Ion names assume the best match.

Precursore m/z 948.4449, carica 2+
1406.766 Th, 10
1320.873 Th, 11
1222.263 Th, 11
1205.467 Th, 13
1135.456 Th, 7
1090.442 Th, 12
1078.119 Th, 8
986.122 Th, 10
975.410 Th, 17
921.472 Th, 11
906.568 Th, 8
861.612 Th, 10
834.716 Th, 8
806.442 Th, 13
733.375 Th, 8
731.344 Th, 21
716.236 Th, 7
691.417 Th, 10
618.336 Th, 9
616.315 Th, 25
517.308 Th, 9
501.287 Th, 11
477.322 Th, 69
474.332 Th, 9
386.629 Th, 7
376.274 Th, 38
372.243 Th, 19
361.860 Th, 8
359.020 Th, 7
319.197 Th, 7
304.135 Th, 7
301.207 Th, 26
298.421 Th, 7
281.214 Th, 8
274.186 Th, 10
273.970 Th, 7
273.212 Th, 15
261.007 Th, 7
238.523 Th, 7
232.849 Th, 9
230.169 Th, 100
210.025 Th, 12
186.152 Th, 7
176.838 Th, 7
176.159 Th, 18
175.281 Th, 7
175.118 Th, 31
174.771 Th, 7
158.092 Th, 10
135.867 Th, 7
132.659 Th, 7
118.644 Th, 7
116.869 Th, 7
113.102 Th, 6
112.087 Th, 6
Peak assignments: 230.169 intact tag, 273.212 a1, 301.207 b1, 372.243 b2, 376.274 y1, 477.322 y2, 501.287 b3, 616.315 b4, 691.417 y4, 731.344 b5, 806.442 y5, 921.472 y6, 975.410 b7, 1090.442 b8, 1205.467 b9
Top hit: (tmt)-AAEDDEDDDVDTK(tmt) - near certain, 99%
Mods: a TMT 6/10/11-plex tag on the N-terminus and a TMT 6/10/11-plex tag on K13
Formula: C71[13C]8H124N16[15N]2O35
Mass error: +3.5 ppm
Share of listed intensity explained: 53%
Bond coverage: 10 of 12
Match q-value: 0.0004
Source protein: Prothymosin alpha (PTMA, P06454)

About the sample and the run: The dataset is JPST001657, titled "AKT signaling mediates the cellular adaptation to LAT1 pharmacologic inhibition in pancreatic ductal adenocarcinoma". Organism: Homo sapiens. Conditions of this sample: strain: MIA PaCa-2; material: cells. Proteins were digested with trypsin. These spectra were measured on Q Exactive.